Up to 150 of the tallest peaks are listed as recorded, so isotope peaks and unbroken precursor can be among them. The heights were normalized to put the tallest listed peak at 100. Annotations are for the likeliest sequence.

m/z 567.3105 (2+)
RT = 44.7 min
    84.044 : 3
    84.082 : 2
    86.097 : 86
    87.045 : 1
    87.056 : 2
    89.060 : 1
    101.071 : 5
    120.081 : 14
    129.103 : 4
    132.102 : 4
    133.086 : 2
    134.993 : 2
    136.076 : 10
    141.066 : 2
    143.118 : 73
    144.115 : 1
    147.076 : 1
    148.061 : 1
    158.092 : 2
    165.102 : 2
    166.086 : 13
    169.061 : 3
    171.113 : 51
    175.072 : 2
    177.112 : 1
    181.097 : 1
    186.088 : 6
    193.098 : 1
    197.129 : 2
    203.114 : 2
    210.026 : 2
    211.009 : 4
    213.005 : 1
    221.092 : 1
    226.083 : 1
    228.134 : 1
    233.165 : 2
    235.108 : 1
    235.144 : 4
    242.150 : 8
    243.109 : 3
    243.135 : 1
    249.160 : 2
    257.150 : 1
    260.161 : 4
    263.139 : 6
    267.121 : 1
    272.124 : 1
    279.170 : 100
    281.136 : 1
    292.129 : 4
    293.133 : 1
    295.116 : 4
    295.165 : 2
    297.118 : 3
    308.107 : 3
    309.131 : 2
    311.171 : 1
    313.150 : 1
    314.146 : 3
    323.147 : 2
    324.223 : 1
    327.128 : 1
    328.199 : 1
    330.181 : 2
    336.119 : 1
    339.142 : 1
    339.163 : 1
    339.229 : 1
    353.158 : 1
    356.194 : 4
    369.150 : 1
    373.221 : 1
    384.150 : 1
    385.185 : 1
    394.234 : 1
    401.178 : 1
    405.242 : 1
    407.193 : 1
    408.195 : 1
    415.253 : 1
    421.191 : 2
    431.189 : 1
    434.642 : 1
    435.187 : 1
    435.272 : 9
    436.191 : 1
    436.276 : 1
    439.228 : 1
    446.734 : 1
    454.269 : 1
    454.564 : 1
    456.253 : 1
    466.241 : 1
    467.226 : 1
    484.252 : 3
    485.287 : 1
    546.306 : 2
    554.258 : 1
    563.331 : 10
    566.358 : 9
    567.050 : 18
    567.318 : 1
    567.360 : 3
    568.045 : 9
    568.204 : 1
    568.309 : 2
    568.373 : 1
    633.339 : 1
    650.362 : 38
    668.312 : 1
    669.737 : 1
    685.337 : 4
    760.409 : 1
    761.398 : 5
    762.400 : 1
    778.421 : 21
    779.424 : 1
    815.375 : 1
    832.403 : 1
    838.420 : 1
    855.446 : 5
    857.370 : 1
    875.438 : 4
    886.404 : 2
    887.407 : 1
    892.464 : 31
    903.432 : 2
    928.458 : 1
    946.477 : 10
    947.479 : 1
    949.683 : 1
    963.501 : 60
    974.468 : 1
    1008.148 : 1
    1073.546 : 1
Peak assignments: 132.102 y1 +L; 279.170 y2 +F; 435.272 y3 +R; 563.331 y4 +Q; 650.362 y5 +S; 778.421 y6 +Q; 892.464 y7 +N; 446.734 y7++; 963.501 y8 +A; 171.113 b2 +AV; 242.150 b3 +A; 356.194 b4 +N; 484.252 b5 +Q; 855.446 b8 +SQR; 546.306 y4-NH3; 633.339 y5-NH3; 760.409 y6-H2O; 761.398 y6-NH3; 875.438 y7-NH3; 946.477 y8-NH3; 339.163 b4-NH3; 466.241 b5-H2O; 467.226 b5-NH3; 554.258 b6-NH3; 838.420 b8-NH3; 143.118 a2; 328.199 a4; 158.092 int(AN-CO); 186.088 int(AN); 243.109 int(NQ); 314.146 int(ANQ); 401.178 int(ANQS); 84.044 Imm-Q-NH3; 86.097 Imm-L/I; 87.056 Imm-N; 101.071 Imm-Q; 120.081 Imm-F; 436.276 y3 isotope; 762.400 y6-NH3 isotope; 779.424 y6 isotope; 947.479 y8-NH3 isotope
Sequences that fit:
  AVANQSQRFL	almost certain
Molecular formula: C49H80N16O15
Precursor mass error: +6.6 ppm
Cleavages seen: 8 of 9
From protein: Spectrin beta chain, non-erythrocytic 2 (GEV33_002989, A0A8J6LI77)
Position in protein: 580-589
Protein's organism: Tenebrio molitor

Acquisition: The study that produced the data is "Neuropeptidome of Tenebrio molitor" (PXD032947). Organism: Tenebrio molitor. Prep note: protease digestion skipped. MS instrument: Q Exactive.